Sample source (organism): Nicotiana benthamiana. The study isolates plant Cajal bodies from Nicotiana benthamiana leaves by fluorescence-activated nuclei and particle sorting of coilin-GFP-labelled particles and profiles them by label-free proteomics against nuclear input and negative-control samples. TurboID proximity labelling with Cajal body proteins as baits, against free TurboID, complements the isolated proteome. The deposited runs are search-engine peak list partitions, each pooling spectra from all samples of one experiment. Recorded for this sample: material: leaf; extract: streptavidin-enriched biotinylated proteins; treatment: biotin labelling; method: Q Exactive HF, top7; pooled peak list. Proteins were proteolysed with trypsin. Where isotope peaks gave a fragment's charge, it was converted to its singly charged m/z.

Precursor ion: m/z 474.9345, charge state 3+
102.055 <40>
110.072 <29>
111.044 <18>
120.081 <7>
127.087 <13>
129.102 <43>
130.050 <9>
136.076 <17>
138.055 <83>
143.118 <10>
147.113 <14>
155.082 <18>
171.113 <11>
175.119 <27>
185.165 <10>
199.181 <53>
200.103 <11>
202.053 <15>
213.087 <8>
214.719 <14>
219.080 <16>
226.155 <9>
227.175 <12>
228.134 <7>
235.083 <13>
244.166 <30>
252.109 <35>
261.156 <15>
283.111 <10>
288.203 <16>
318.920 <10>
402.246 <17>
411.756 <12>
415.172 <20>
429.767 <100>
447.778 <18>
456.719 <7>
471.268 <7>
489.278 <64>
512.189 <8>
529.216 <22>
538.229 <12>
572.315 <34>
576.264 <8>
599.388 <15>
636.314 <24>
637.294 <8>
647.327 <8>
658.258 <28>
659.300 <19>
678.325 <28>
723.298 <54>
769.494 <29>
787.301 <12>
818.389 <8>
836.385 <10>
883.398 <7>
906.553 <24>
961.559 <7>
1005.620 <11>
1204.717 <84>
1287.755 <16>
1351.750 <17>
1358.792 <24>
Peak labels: 110.07 immonium H, 129.10 y1-18, 147.11 y1, 155.08 b2-64, 219.08 b2, 226.16 y2-18, 244.17 y2, 402.25 y11^3, 599.39 y5, 647.33 b7-64, 769.49 y7, 906.55 y8, 1005.62 y9, 1204.72 y11, 1287.76 y12-64, 1351.75 y12
Best candidate: AM[Oxidation]AQVHGIVQKPK
How sure: very strong, 99%
Chemical formula: C62H107N19O17S
Theoretical neutral mass: 1421.7813 Da
Mass error: +0.3 ppm
Share of listed intensity explained: 27%
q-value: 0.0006
Precursor neutral mass: 1421.782 Da